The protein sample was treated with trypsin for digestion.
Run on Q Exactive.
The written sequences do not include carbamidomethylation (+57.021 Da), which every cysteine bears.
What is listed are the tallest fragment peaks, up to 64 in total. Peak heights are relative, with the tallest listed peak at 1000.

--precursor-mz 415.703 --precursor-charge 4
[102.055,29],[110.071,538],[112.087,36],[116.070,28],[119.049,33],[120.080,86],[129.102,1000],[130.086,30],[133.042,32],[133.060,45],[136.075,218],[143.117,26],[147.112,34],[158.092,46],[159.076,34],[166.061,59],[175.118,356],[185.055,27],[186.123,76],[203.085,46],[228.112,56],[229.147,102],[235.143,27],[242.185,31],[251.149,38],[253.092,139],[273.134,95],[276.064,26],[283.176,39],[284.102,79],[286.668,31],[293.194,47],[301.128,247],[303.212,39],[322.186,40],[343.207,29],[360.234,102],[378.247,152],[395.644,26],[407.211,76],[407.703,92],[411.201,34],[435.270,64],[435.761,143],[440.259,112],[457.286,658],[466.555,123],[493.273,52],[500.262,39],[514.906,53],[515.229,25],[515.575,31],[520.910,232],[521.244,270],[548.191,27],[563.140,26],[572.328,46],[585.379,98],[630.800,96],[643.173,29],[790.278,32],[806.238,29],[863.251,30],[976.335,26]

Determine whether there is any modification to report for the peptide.
The answer is no.

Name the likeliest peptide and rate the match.
VYHDCDDGLKPGKR
Estimated probability: 99%

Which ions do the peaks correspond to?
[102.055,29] none,[110.071,538] H immonium,[112.087,36] R-17 immonium,[116.070,28] none,[119.049,33] none,[120.080,86] none,[129.102,1000] none,[130.086,30] none,[133.042,32] C(cam) immonium,[133.060,45] none,[136.075,218] Y immonium,[143.117,26] none,[147.112,34] none,[158.092,46] y1-17,[159.076,34] none,[166.061,59] none,[175.118,356] y1,[185.055,27] none,[186.123,76] int(GK),[203.085,46] none,[228.112,56] none,[229.147,102] y4(2+),[235.143,27] a2,[242.185,31] int(LK),[251.149,38] none,[253.092,139] int(HD),[273.134,95] int(YH-28),[276.064,26] int(DC),[283.176,39] int(KPG),[284.102,79] none,[286.668,31] none,[293.194,47] y5(2+),[301.128,247] int(YH),[303.212,39] y2,[322.186,40] none,[343.207,29] y3-17,[360.234,102] y3,[378.247,152] y7(2+),[395.644,26] b6(2+),[407.211,76] none,[407.703,92] none,[411.201,34] prec-18(4+),[435.270,64] none,[435.761,143] y8(2+),[440.259,112] y4-17,[457.286,658] y4,[466.555,123] y12(3+),[493.273,52] y9(2+),[500.262,39] none,[514.906,53] none,[515.229,25] none,[515.575,31] none,[520.910,232] y13(3+),[521.244,270] y13(3+) 13C,[548.191,27] none,[563.140,26] none,[572.328,46] none,[585.379,98] y5,[630.800,96] y11(2+),[643.173,29] none,[790.278,32] b6,[806.238,29] none,[863.251,30] none,[976.335,26] none